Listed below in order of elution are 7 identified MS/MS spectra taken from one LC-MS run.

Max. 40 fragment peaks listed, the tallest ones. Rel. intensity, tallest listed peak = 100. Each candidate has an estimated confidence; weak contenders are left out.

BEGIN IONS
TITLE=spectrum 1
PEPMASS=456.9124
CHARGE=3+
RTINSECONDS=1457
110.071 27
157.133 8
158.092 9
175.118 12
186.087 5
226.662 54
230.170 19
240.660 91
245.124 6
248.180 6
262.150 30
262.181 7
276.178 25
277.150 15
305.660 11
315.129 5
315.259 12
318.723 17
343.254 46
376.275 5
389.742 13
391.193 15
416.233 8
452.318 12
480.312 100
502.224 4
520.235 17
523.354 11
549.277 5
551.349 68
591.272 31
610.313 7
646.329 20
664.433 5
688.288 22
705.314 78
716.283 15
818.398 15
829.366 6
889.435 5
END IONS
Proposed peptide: (+229.16)-GEHGLPYNPR [0.90]
Modifications: a TMT 6/10/11-plex tag on the N-terminus; Chemical formula: C58[13C]4H94N17[15N]O17; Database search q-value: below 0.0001; Source protein: Gamma-glutamylaminecyclotransferase (GGACT, A0ABI7WN98); Stretches of unproven order: G1-E2, Y7-P9
Interpreted peaks: 110.07: imm H | 158.09: y1-NH3 | 175.12: y1 | 230.17: intact tag | 277.15: b3++ | 305.66: b4++ | 416.23: b2 | 549.28: y4 | 610.31: b4 | 646.33: y5

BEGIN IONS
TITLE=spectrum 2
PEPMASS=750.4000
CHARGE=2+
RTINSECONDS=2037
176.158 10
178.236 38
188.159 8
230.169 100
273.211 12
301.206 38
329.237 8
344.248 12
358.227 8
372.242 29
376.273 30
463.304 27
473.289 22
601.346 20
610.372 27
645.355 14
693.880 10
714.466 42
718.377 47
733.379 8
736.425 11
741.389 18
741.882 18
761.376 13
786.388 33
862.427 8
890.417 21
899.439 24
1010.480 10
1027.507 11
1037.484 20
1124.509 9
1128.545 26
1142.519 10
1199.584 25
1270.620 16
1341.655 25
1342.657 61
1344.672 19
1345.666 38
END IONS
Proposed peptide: (+229.16)-AATQC(+57.02)EFSK(+229.16) [0.99]
Modifications: a TMT 6/10/11-plex tag on the N-terminus, carbamidomethylation on C5 and a TMT 6/10/11-plex tag on K9; Chemical formula: C59[13C]8H108N14[15N]2O20S; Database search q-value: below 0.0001; Source protein: DCN1-like protein (DCUN1D1, A0ABI7YZC9); Stretches of unproven order: none
Interpreted peaks: 230.17: intact tag | 273.21: a1 | 301.21: b1 | 344.25: a2 | 372.24: b2 | 376.27: y1 | 463.30: y2 | 473.29: b3 | 601.35: b4 | 610.37: y3 | 733.38: a5 | 741.39: parent-H2O++ | 741.88: parent-NH3++ | 761.38: b5 | 862.43: a6 | 890.42: b6 | 899.44: y5 | 1010.48: y6-NH3 | 1027.51: y6 | 1037.48: b7 | 1124.51: b8 | 1128.55: y7 | 1199.58: y8

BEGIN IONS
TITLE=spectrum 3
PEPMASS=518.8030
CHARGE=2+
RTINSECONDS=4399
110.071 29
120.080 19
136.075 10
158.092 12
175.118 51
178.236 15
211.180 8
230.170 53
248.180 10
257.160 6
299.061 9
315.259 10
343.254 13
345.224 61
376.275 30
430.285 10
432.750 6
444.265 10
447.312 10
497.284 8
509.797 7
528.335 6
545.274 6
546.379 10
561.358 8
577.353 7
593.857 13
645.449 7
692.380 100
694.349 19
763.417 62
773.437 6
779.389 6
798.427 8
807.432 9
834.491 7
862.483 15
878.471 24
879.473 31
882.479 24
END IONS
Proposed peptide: (+229.16)-LSFDAVR [0.99]
Modifications: a TMT 6/10/11-plex tag on the N-terminus; Chemical formula: C44[13C]4H78N11[15N]O13; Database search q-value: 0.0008; Source protein: SAM domain-containing protein (STIM1, A0ABI7ZNF4); Stretches of unproven order: none
Interpreted peaks: 120.08: imm F | 158.09: y1-NH3 | 175.12: y1 | 230.17: intact tag | 257.16: y2-NH3 | 315.26: a1 | 343.25: b1 | 345.22: y3 | 430.29: b2 | 509.80: parent-H2O++ | 577.35: b3 | 692.38: b4 | 694.35: y6 | 763.42: b5 | 834.49: a6 | 862.48: b6

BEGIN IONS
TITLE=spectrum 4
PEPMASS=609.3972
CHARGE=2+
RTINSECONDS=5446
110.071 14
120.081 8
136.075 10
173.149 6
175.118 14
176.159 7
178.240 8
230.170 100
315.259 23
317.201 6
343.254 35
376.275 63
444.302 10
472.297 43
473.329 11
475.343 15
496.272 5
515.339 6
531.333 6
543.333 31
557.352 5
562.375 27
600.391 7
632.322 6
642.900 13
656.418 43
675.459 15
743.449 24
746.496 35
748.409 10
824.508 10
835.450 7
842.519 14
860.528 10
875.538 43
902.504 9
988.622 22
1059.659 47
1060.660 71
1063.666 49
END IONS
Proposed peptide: (+229.16)-LEALSVK(+229.16) [0.99]
Modifications: a TMT 6/10/11-plex tag on the N-terminus and a TMT 6/10/11-plex tag on K7; Chemical formula: C50[13C]8H102N10[15N]2O15; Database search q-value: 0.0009; Source protein: RanBD1 domain-containing protein (RANBP1, A0ABI7Z8W5); Stretches of unproven order: none
Interpreted peaks: 230.17: intact tag | 315.26: a1 | 343.25: b1 | 376.28: y1 | 444.30: a2 | 472.30: b2 | 475.34: y2 | 515.34: a3 | 543.33: b3 | 562.38: y3 | 600.39: parent-H2O++ | 656.42: b4 | 675.46: y4 | 743.45: b5 | 746.50: y5 | 824.51: b6-H2O | 842.52: b6 | 875.54: y6

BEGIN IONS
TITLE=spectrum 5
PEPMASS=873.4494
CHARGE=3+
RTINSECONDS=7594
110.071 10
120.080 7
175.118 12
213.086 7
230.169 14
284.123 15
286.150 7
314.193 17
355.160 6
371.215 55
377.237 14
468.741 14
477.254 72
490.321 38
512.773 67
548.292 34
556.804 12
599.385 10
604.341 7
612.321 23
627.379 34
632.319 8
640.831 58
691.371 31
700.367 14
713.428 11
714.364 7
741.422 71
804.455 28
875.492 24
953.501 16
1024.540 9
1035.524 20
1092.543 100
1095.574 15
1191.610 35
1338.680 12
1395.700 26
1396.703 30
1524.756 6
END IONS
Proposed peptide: (+229.16)-FLHNPDAAQGFVGC(+57.02)ALSSTIQR [0.99]
Modifications: a TMT 6/10/11-plex tag on the N-terminus and carbamidomethylation on C14; Chemical formula: C112[13C]4H181N32[15N]O34S; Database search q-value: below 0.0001; Source protein: Methanethiol oxidase (SELENBP1, A0ABI7Z859); Stretches of unproven order: P5-D6, S18-Q21
Interpreted peaks: 110.07: imm H | 120.08: imm F | 175.12: y1 | 213.09: int(PD) | 230.17: intact tag | 284.12: int(PDA) | 286.15: y2-NH3 | 314.19: b3++ | 355.16: int(PDAA) | 371.22: b4++ | 377.24: b1 | 468.74: b6-NH3++ | 477.25: b6++ | 490.32: b2 | 512.77: b7++ | 548.29: b8++ | 599.39: a3 | 604.34: y5 | 612.32: b9++ | 627.38: b3 | 632.32: b10-NH3++ | 640.83: b10++ | 691.37: y6 | 713.43: a4 | 714.36: b11++ | 741.42: b4 | 804.46: y7 | 875.49: y8 | 953.50: b6 | 1024.54: b7 | 1035.52: y9 | 1092.54: y10 | 1095.57: b8 | 1191.61: y11 | 1338.68: y12 | 1395.70: y13 | 1396.70: y13 iso1

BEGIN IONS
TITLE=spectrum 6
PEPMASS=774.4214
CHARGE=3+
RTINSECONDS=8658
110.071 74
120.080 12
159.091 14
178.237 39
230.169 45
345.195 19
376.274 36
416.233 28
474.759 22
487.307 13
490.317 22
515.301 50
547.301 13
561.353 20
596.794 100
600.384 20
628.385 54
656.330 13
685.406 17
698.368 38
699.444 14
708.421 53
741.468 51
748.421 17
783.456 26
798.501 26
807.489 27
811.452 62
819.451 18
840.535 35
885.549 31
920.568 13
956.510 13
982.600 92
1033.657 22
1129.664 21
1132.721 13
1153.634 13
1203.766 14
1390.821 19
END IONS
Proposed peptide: (+229.16)-TFYGLHEDFPSVVVVGLGR [0.90]
Modifications: a TMT 6/10/11-plex tag on the N-terminus; Chemical formula: C106[13C]4H166N25[15N]O29; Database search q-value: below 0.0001; Source protein: Cytosol aminopeptidase (LAP3, A0ABI7ZES9); Stretches of unproven order: T1-G4, E7-D8, S11-V12, V14-R19
Interpreted peaks: 110.07: imm H | 120.08: imm F | 230.17: intact tag | 474.76: b6++ | 596.79: b8++ | 600.38: y6 | 698.37: b4 | 699.44: y7 | 783.46: a5 | 811.45: b5 | 885.55: y9 | 982.60: y10 | 1129.66: y11

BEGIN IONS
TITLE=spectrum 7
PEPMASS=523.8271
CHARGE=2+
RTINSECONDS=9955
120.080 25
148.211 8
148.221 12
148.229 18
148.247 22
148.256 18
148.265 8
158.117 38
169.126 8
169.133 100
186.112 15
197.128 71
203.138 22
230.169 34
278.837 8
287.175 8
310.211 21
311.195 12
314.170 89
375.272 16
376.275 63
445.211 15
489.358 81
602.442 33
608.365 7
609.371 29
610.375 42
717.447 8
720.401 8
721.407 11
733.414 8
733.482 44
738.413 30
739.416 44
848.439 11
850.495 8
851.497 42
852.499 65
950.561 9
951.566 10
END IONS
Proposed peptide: (+42.01)-M(+15.99)AALLLK(+229.16) [0.98]
Modifications: acetylation on the N-terminus, oxidation on M1 and a TMT 6/10/11-plex tag on K7; Chemical formula: C45[13C]4H88N9[15N]O12S; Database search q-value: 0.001; Source protein: Phosphodiesterase (PDE8B, A0ABI7YYR9); Stretches of unproven order: M1-L4
Interpreted peaks: 230.17: intact tag | 376.28: y1 | 445.21: b4 | 489.36: y2 | 602.44: y3

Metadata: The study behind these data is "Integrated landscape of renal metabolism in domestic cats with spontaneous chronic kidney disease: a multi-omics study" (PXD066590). The sample originates from Felis catus. Proteolysis: trypsin. Mass spectrometer used: Orbitrap Fusion Lumos.